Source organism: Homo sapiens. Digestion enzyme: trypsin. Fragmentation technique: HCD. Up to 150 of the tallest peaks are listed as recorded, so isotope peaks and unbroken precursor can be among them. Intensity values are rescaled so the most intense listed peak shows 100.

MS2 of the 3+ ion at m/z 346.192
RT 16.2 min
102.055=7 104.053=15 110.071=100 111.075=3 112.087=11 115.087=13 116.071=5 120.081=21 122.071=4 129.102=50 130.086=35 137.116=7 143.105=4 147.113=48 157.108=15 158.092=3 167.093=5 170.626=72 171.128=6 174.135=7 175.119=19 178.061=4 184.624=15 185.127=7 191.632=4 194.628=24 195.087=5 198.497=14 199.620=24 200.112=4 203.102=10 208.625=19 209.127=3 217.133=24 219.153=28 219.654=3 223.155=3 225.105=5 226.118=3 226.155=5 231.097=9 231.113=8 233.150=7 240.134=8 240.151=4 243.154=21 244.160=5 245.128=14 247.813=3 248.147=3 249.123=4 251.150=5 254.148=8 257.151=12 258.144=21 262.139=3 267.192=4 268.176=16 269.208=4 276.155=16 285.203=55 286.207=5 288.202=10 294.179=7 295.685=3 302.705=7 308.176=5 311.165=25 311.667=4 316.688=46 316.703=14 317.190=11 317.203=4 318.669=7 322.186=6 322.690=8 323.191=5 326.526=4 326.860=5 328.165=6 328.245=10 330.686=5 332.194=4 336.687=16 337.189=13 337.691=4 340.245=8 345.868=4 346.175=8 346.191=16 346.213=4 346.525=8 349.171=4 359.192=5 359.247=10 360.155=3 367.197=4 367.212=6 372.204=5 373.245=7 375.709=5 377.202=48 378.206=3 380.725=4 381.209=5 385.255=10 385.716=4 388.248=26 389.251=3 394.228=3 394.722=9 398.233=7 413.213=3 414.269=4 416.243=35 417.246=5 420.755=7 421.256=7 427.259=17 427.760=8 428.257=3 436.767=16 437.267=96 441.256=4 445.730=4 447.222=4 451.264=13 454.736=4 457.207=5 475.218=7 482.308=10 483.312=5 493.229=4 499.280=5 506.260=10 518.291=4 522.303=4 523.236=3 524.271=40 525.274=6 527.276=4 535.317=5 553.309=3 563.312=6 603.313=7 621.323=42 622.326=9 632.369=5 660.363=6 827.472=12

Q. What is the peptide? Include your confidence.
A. RKMPFTEK
ID confidence: firm
Lower-ranked matches: none close

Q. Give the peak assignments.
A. 285.203 b2, 129.102 y1-H2O, 377.202 y3, 147.113 y1, 621.323 y5, 524.271 y4, 130.086 y1-NH3, 416.243 b3, 388.248 a3, 311.165 y5²⁺, 199.620 b3-H2O²⁺, 258.144 y2-H2O, 120.081 F immonium, 208.625 b3²⁺, 346.191 precursor³⁺, 276.155 y2, 268.176 b2-NH3, 104.053 M immonium, 257.151 b4²⁺, 112.087 R-NH3 immonium, 506.260 y4-H2O, 622.326 y5 iso1, 346.525 precursor³⁺ iso1, 346.175 int PFT, 398.233 b3-H2O, 603.313 y5-H2O, 102.055 E immonium, 475.218 int PFTE, 660.363 b5, 525.274 y4 iso1, 328.165 int PFT-H2O, 359.192 y3-H2O, 632.369 a5, 417.246 b3 iso1, 330.686 b5²⁺, 286.207 b2 iso1, 381.209 b6²⁺, 372.204 b6-H2O²⁺, 311.667 y5²⁺ iso1, 200.112 b3-NH3²⁺, 143.105 b2²⁺, 267.192 b2-H2O, 445.730 b7²⁺, 378.206 y3 iso1, 209.127 b3²⁺ iso1, 389.251 a3 iso1, 248.147 b4-H2O²⁺

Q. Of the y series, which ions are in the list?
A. y1, y2, y3, y4 and y5.

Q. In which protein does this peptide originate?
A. X-ray repair cross-complementing protein 6 (XRCC6, P12956), residues 444 to 451.

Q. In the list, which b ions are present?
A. b2, b3, b4, b5, b6 and b7.